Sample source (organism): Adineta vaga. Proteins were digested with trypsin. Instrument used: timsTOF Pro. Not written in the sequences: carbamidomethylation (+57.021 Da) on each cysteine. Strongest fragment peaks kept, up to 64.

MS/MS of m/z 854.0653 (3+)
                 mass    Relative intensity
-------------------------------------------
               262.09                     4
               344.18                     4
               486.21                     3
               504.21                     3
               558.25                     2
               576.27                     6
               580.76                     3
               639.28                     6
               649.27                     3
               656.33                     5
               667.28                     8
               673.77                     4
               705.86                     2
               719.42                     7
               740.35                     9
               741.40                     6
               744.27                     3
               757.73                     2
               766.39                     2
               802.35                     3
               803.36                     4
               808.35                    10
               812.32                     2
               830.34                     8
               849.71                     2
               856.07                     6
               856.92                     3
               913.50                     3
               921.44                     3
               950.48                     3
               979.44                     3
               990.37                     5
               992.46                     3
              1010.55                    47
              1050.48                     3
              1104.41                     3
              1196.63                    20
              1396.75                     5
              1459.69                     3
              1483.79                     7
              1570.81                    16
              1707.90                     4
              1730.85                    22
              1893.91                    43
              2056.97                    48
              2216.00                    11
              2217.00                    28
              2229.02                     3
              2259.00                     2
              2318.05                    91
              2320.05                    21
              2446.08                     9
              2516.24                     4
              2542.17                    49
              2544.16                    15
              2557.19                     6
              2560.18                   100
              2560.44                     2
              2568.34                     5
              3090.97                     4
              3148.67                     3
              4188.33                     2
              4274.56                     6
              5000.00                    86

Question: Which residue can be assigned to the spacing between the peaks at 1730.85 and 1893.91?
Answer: Observed 163.06, residue mass 163.06, matched to tyrosine (Y).

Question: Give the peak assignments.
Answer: 719.42 -> y6, 913.50 -> y8, 1010.55 -> y9, 1196.63 -> y10, 1396.75 -> y12, 1483.79 -> y13, 1570.81 -> y14, 1730.85 -> y15, 1893.91 -> y16, 2056.97 -> y17, 2217.00 -> y18, 2318.05 -> y19, 344.18 -> b3, 504.21 -> b4, 667.28 -> b5, 830.34 -> b6, 990.37 -> b7, 856.92 -> y15-H2O²⁺, 486.21 -> b4-H2O, 649.27 -> b5-H2O, 639.28 -> a5, 2560.18 -> p, 262.09 -> internal TC

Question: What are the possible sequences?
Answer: LETCYYCSSTVWPGHGIQFVR
Confidence: almost certain
Close rivals: none found